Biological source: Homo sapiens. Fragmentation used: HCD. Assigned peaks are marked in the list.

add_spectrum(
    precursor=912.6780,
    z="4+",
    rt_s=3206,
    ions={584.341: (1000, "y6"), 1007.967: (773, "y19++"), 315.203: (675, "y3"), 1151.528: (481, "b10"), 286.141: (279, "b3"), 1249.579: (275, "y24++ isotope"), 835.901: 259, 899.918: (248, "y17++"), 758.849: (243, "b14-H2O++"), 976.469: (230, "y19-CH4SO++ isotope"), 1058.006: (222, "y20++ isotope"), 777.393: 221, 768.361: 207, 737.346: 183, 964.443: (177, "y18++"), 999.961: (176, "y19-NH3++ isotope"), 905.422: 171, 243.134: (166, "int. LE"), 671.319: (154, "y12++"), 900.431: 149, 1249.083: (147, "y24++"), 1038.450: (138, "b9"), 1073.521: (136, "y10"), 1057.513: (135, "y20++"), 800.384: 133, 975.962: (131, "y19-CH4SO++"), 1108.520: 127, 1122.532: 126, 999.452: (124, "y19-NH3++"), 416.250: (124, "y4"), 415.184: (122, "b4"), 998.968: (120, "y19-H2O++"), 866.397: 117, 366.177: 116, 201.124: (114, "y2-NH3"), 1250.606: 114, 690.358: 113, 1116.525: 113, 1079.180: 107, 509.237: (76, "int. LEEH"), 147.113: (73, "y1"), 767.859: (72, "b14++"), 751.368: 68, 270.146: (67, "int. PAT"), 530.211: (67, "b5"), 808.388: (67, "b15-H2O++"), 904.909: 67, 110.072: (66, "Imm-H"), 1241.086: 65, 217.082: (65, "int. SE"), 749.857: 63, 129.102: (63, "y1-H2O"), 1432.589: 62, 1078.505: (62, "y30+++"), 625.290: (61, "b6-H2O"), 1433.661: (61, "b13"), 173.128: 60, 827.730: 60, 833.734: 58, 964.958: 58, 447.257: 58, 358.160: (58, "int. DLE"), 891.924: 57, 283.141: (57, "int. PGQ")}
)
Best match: GDLEDLEEHLPGQTVSEEATGVHMM(+15.99)QVDPATPAK
How sure: 0.80
Alternative assignments: GDLEDLEEHLPGQTVSEEATGVHM(+15.99)MQVDPATPAK - 0.10